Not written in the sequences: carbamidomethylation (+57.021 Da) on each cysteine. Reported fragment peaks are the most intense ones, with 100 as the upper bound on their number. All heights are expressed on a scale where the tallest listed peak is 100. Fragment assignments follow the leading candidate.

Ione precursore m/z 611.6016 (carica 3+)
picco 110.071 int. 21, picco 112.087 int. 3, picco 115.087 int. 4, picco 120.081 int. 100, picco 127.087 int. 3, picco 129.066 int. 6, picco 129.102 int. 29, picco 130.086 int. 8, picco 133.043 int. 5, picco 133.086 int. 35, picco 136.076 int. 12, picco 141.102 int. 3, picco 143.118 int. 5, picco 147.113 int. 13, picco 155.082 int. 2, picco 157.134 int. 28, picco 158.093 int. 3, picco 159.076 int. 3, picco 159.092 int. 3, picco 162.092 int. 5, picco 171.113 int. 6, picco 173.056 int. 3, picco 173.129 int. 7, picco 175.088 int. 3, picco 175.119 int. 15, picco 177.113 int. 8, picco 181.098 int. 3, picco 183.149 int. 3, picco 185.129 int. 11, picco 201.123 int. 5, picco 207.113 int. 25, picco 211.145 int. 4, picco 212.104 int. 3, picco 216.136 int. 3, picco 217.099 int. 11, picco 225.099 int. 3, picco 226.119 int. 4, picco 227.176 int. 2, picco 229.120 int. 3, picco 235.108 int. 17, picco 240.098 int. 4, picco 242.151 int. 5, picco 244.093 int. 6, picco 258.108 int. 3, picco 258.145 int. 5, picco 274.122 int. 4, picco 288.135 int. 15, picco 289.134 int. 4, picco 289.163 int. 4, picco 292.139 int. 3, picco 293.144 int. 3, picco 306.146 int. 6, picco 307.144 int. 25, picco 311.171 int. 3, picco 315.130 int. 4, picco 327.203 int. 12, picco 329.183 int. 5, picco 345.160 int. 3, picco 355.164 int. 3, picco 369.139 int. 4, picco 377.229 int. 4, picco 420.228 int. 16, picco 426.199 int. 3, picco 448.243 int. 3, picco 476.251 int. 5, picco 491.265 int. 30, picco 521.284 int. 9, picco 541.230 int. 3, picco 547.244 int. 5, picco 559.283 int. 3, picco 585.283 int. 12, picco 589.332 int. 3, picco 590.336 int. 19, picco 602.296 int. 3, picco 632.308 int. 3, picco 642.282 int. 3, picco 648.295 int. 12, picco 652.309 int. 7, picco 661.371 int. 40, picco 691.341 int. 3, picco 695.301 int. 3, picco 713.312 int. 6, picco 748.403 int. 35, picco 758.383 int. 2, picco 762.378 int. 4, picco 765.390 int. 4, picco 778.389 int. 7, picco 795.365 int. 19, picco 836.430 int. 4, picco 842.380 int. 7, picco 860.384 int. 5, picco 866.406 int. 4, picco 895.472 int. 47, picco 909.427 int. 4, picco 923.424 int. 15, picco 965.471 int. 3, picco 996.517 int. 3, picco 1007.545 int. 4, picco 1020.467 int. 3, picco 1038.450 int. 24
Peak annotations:
147.113	y1 +K
585.283	y5
293.144	y5++
842.380	y8 +GAE
642.282	b6
713.312	b7 +A
860.384	b8 +F
129.102	y1-H2O
130.086	y1-NH3
521.284	y5-CH4SO
778.389	y8-CH4SO
909.427	y9-CH4SO
181.098	b2-H2O
695.301	b7-H2O
171.113	a2
258.108	ADA internal
292.139	PGH internal
355.164	PQE internal
426.199	PQEA internal
541.230	PQEAD internal
110.071	imm. H
120.081	imm. F
Interpretation: TPQEADAFMGAEPGHM[Oxidation]K, 85%
Modified residues: oxidation on M16; Matched intensity: 27%; Species: Oryctolagus cuniculus; Precursor neutral mass: 1831.783 Da; Residues the ladder does not order: T1-D6, G10-E12, P13-M16
Looks chimeric with: ALDGAFTEENR (2+, m/z 611.79): y1 175.119, b2 185.129, y2 289.163, y4 547.244, y5 648.295, y6 795.365, y7 866.406, y8 923.424, y9 1038.450

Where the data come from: Species: Oryctolagus cuniculus. Experimental condition: material: brain-derived extracellular vesicles. Protease used: trypsin. Acquisition was done on Orbitrap Exploris 240.